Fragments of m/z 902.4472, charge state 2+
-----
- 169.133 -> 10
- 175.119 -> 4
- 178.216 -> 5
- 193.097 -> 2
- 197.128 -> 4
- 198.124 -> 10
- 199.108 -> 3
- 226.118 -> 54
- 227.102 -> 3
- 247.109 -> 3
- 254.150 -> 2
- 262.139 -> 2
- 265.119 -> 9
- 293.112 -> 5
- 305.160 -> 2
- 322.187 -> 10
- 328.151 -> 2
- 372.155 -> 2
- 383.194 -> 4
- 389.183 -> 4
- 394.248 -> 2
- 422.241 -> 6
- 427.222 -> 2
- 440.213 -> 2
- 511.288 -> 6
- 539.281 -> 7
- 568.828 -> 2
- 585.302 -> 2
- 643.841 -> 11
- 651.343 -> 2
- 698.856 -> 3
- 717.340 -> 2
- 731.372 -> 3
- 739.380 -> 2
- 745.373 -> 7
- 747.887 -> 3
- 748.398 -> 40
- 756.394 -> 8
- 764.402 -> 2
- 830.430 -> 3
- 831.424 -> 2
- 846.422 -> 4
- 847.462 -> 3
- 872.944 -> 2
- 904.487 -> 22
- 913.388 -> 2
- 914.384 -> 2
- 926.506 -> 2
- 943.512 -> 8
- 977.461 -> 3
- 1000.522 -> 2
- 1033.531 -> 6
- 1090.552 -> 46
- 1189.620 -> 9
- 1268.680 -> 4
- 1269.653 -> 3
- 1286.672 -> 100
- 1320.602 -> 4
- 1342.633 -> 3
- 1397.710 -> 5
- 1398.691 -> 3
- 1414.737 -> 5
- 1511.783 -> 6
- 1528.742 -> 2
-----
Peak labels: 169.133 = int. PV-CO; 175.119 = y1; 197.128 = int. PV; 198.124 = int. PQ-CO; 226.118 = int. PQ; 254.150 = int. PVG; 265.119 = a2; 293.112 = b2; 305.160 = y2-NH3; 322.187 = y2; 372.155 = b3-H2O; 383.194 = int. PVGE; 389.183 = int. YPQ; 422.241 = int. PQPV; 440.213 = int. PVGEG; 539.281 = int. PVGEGV; 643.841 = y12++; 651.343 = y5; 731.372 = y6-NH3; 747.887 = y14-NH3++; 748.398 = y6; 756.394 = y14++; 847.462 = y7; 904.487 = y8; 1033.531 = y9; 1090.552 = y10; 1189.620 = y11; 1269.653 = y12-NH3; 1286.672 = y12; 1397.710 = y13-NH3; 1414.737 = y13; 1511.783 = y14
Assignment: EYPQPVGEGVPSLEFR - 99%
Matched intensity: 81% | Bonds covered: 12 of 15 | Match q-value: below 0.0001 | Protein match: SH3 and multiple ankyrin repeat domains protein 2 (SHANK2, Q9UPX8) | Precursor neutral mass: 1802.880 Da

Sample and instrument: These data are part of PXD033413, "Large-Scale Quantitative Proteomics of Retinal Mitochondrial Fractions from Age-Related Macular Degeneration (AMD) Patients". The sample originates from Homo sapiens. Recorded for this sample: material: retinal pigment epithelium, organelle-enriched fraction; clinical group: early AMD (Minnesota Grading System stage 2). Protein digestion was performed with trypsin. Source instrument: Orbitrap Fusion Lumos.